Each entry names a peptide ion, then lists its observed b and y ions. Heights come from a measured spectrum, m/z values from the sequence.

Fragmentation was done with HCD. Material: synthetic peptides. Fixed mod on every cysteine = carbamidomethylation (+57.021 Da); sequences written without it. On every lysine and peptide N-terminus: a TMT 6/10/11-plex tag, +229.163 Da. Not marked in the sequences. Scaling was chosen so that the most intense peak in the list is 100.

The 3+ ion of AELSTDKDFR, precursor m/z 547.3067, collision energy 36
322.187 <100> [y2]
659.866 <96> [b8(2+)]
175.119 <13> [y1]
430.250 <11> [b2]
397.740 <10> [y4(2+)]
846.441 <10> [b6]
733.401 <7> [b9(2+)]
543.334 <6> [b3]
301.207 <4> [b1]
602.353 <4> [b7(2+)]
630.366 <4> [b4]
605.835 <3> [y8(2+)]
670.356 <2> [y9(2+)]

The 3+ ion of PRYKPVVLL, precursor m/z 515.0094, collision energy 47
600.387 <100> [b6(2+)]
550.853 <65> [b5(2+)]
502.326 <53> [b4(2+)]
242.166 <45> [b2(2+)]
132.102 <43> [y1]
646.387 <31> [b3]
245.186 <29> [y2]
483.324 <22> [b2]
344.254 <18> [y3]
649.921 <14> [b7(2+)]
323.697 <6> [b3(2+)]

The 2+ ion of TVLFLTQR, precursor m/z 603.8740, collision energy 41
543.370 <100> [b3]
690.439 <86> [b4]
175.119 <69> [y1]
430.286 <57> [b2]
331.218 <43> [b1]
803.523 <22> [b5]
777.462 <17> [y6]
876.530 <17> [y7]
664.378 <14> [y5]
303.178 <10> [y2]
517.309 <10> [y4]
404.225 <9> [y3]
904.570 <5> [b6]

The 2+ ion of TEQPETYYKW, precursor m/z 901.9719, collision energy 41
460.260 <100> [b2]
588.319 <91> [b3]
331.218 <43> [b1]
562.355 <41> [y2]
725.418 <31> [y3]
814.414 <30> [b5]
915.462 <27> [b6]
1215.625 <26> [y7]
888.482 <21> [y4]
989.529 <18> [y5]
1078.525 <17> [b7]
1241.589 <8> [b8]
685.372 <6> [b4]
1118.572 <4> [y6]
799.927 <3> [b9(2+)]
1343.683 <2> [y8]

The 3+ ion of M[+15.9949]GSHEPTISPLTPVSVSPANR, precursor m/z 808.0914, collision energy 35
926.505 <100> [y9]
1237.690 <46> [y12]
787.361 <40> [b5]
730.384 <37> [y7]
394.184 <30> [b5(2+)]
1027.553 <24> [y10]
1324.722 <23> [y13]
329.663 <19> [b4(2+)]
457.252 <19> [y4]
658.318 <19> [b4]
493.234 <17> [b7(2+)]
175.119 <16> [y1]
442.710 <15> [b6(2+)]
544.284 <15> [y5]
829.453 <15> [y8]
983.511 <11> [b17(2+)]
1140.637 <10> [y11]
593.292 <9> [b9(2+)]
643.352 <9> [y6]
521.259 <7> [b3]
1437.806 <6> [y14]
463.756 <4> [y9(2+)]
641.819 <4> [b10(2+)]
1098.545 <3> [b8]
1635.906 <3> [y16]
377.206 <2> [b1]